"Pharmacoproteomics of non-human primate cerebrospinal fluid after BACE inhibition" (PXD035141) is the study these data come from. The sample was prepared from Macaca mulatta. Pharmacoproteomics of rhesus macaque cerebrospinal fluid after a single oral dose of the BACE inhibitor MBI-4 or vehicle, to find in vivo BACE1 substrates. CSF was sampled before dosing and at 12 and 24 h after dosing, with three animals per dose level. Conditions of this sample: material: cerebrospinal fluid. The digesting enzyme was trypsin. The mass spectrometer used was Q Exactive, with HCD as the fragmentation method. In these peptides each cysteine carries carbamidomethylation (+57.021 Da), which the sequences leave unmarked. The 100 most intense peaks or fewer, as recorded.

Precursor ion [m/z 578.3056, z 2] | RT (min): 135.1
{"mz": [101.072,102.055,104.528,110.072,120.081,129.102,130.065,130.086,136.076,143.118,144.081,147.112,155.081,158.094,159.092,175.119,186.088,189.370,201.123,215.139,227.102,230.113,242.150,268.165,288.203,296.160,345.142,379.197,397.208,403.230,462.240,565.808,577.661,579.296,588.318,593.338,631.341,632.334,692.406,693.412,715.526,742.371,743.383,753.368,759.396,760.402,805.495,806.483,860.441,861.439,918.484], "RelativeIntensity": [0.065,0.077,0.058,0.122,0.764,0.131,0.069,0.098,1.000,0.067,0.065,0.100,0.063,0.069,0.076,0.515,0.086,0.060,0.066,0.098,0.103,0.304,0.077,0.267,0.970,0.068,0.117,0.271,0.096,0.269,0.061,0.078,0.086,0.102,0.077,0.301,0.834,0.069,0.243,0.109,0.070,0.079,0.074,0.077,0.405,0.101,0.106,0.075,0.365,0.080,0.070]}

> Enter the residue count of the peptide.
Its length is 10 residues.

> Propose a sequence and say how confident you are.
(pyro)-QAITQDLDLR
Reliability: very strong

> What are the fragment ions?
immonium Q: 101.07
a2: 155.08
y1-NH3: 158.09
y1: 175.12
int. IT: 215.14
int. TQ: 230.11
a3: 268.17
y2: 288.20
b3: 296.16
int. TQD: 345.14
b4-H2O: 379.20
b4: 397.21
y3: 403.23
y5: 631.34
y6-NH3: 742.37
y6: 759.40
y6 M+1: 760.40
y7: 860.44
y7 M+1: 861.44

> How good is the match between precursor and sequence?
With a calculated m/z of 578.3039, the error comes to +3.0 ppm.